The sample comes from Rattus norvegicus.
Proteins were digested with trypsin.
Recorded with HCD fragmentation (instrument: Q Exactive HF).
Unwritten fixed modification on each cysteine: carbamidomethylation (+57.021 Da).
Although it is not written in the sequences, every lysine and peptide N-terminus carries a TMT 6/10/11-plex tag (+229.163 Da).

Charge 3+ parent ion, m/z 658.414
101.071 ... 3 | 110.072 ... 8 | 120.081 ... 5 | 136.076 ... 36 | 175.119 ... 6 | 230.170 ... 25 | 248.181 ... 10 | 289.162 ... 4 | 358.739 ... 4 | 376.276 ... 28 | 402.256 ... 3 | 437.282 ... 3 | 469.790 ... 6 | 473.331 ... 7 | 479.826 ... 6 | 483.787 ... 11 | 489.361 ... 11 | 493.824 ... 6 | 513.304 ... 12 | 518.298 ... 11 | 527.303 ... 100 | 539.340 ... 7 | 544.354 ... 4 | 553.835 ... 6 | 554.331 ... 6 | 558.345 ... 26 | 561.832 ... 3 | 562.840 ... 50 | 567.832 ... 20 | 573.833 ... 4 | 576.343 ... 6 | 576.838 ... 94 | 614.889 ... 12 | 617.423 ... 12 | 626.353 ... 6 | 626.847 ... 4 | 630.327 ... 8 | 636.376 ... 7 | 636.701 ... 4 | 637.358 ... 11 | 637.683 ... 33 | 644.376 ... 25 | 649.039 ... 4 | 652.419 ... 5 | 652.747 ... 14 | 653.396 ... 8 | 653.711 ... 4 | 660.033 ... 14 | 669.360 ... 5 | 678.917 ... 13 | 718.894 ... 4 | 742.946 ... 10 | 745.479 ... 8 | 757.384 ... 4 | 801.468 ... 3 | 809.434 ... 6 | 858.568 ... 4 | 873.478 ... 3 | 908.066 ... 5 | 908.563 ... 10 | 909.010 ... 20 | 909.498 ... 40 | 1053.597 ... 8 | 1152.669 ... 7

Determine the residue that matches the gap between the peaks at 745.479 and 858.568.
Spacing 113.089 -> leucine or isoleucine (L/I), residue mass 113.084.

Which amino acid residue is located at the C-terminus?
Lysine, symbol K.

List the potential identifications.
KTQGLELQQIK
Match confidence: 0.90

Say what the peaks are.
immonium Q	101.071
cleaved tag	230.170
y1	376.276
b4++	437.282
y2	489.361
b5++	493.824
b6++	558.345
b7++	614.889
y3	617.423
prec-H2O+++	652.419
prec-NH3+++	652.747
b8++	678.917
b9++	742.946
y4	745.479
y5	858.568